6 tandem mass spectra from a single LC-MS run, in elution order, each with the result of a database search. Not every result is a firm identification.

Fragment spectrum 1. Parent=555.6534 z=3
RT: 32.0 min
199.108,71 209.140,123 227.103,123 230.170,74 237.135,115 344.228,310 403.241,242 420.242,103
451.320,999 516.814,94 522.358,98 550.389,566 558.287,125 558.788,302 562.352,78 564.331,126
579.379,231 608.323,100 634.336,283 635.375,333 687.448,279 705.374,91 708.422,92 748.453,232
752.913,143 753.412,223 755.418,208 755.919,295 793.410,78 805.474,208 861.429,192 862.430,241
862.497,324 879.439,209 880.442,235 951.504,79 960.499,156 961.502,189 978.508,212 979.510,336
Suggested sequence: [+304.2071]-DVDASSVHVK[+304.2071]
P(correct): 99%
Annotation: 209.140 = int VH-CO | 237.135 = int VH | 344.228 = y3++ | 420.242 = b1+ | 451.320 = y1+ | 550.389 = y2+ | 558.287 = b8++ | 634.336 = b3+ | 687.448 = y3+ | 705.374 = b4+ | 861.429 = b6-H2O+ | 879.439 = b6+ | 880.442 = b6+ M+1 | 960.499 = b7-H2O+ | 961.502 = b7-H2O+ M+1 | 978.508 = b7+

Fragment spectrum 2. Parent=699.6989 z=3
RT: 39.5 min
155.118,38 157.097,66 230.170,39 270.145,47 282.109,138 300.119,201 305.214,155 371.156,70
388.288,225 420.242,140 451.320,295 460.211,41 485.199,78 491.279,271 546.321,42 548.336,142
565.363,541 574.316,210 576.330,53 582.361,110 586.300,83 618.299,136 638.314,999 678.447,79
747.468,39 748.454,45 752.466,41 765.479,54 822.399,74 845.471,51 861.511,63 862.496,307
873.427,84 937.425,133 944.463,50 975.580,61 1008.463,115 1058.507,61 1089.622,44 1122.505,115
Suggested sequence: [+304.2071]-DAM[+15.9949]PSDANLN[-17.0265]SINK[+304.2071]
P(correct): 75%
Annotation: 282.109 = int PSD-H2O | 300.119 = int PSD | 305.214 = intact tag | 371.156 = int PSDA | 420.242 = b1+ | 451.320 = y1+ | 485.199 = int PSDAN | 491.279 = b2+ | 548.336 = y2-NH3+ | 565.363 = y2+ | 574.316 = b3-CH4SO+ | 638.314 = b3+ | 678.447 = y3+ | 747.468 = y4-H2O+ | 748.454 = y4-NH3+ | 765.479 = y4+ | 822.399 = b5+ | 845.471 = y5-NH3+ | 862.496 = y5+ | 873.427 = b6-CH4SO+ | 937.425 = b6+ | 944.463 = b7-CH4SO+ | 975.580 = y6+ | 1008.463 = b7+ | 1058.507 = b8-CH4SO+ | 1089.622 = y7+ | 1122.505 = b8+

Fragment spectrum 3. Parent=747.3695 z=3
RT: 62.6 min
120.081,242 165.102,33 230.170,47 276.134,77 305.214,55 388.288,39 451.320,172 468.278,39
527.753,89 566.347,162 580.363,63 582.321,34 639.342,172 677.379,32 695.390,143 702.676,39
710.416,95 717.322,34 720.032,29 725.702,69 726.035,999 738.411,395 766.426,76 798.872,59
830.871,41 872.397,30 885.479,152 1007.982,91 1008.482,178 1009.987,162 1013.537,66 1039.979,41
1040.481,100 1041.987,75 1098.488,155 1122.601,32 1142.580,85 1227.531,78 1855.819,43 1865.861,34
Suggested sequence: [+304.2071]-M[+15.9949]LLEYTDSSYDEK[+304.2071] and a sodium ion in place of a proton (+21.982 Da), position not fixed by the fragments
P(correct): 40%
Annotation: 305.214 = intact tag | 451.320 = y1+ | 580.363 = y2+ | 677.379 = y3-H2O+ | 695.390 = y3+ | 717.322 = y9++ | 726.035 = precursor-CH4SO+++

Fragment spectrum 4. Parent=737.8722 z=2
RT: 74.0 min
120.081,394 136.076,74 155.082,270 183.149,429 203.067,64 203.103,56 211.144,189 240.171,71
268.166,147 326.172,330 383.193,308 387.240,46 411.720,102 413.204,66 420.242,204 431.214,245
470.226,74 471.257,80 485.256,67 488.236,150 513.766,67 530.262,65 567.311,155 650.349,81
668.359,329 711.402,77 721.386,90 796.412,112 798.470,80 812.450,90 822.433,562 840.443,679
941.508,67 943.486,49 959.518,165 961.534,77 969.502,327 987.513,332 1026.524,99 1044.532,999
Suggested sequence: [+304.2071]-DFTATFGPLDS
P(correct): 99%
Annotation: 120.081 = imm(F) | 155.082 = int GP | 183.149 = int PL-CO | 203.067 = y2-H2O+ | 211.144 = int PL | 268.166 = int GPL | 326.172 = int PLD | 383.193 = int GPLD | 413.204 = y4-H2O+ | 420.242 = b1+ | 431.214 = y4+ | 470.226 = y5-H2O+ | 488.236 = y5+ | 567.311 = b2+ | 650.349 = b3-H2O+ | 668.359 = b3+ | 721.386 = b4-H2O+ | 812.450 = a5+ | 822.433 = b5-H2O+ | 840.443 = b5+ | 959.518 = a6+ | 969.502 = b6-H2O+ | 987.513 = b6+ | 1026.524 = b7-H2O+ | 1044.532 = b7+

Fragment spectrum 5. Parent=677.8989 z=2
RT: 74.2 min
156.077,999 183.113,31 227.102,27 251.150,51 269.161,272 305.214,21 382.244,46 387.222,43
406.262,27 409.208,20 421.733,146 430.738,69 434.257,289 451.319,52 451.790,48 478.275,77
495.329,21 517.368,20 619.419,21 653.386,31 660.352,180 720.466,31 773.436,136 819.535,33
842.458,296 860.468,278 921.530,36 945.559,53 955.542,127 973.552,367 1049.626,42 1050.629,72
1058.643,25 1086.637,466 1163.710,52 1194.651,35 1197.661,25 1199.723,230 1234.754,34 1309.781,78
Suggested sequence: [+304.2071]-EPELSLLLH
P(correct): 99%
Annotation: 156.077 = y1+ | 227.102 = int PE | 251.150 = y2-H2O+ | 269.161 = y2+ | 305.214 = intact tag | 382.244 = y3+ | 406.262 = a1+ | 434.257 = b1+ | 495.329 = y4+ | 653.386 = int PELSLL | 660.352 = b3+ | 773.436 = b4+ | 842.458 = b5-H2O+ | 860.468 = b5+ | 945.559 = a6+ | 955.542 = b6-H2O+ | 973.552 = b6+ | 1058.643 = a7+ | 1086.637 = b7+ | 1199.723 = b8+

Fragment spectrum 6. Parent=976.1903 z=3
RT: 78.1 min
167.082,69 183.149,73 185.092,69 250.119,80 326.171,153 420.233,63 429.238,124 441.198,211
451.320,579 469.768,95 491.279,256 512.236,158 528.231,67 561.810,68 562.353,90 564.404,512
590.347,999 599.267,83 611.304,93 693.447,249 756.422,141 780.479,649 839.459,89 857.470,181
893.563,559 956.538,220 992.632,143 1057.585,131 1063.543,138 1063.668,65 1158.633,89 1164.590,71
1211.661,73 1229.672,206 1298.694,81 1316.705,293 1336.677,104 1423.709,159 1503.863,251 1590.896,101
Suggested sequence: [+304.2071]-GEVP[+15.9949]C[+57.0215]TVTTASPLDDAVLSELK[+304.2071]
P(correct): 70%
Annotation: 167.082 = int SP-H2O | 185.092 = int SP | 326.171 = int PLD | 441.198 = int PLDD | 451.320 = y1+ | 491.279 = b2+ | 512.236 = int PLDDA | 562.353 = a3+ | 564.404 = y2+ | 590.347 = b3+ | 611.304 = int PLDDAV | 693.447 = y3+ | 780.479 = y4+ | 893.563 = y5+ | 992.632 = y6+ | 1063.543 = b7+ | 1063.668 = y7+ | 1164.590 = b8+ | 1336.677 = b10+ | 1423.709 = b11+ | 1503.863 = y11+ | 1590.896 = y12+

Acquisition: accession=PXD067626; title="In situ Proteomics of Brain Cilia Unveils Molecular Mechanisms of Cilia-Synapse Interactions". Source species: Mus musculus. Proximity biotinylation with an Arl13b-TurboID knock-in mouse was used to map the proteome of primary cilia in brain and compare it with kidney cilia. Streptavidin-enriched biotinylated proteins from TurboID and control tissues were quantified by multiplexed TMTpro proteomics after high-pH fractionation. Experimental condition: extract: streptavidin-enriched biotinylated proteins; fraction: fraction 5. Digest: trypsin. Peptides were fragmented with HCD.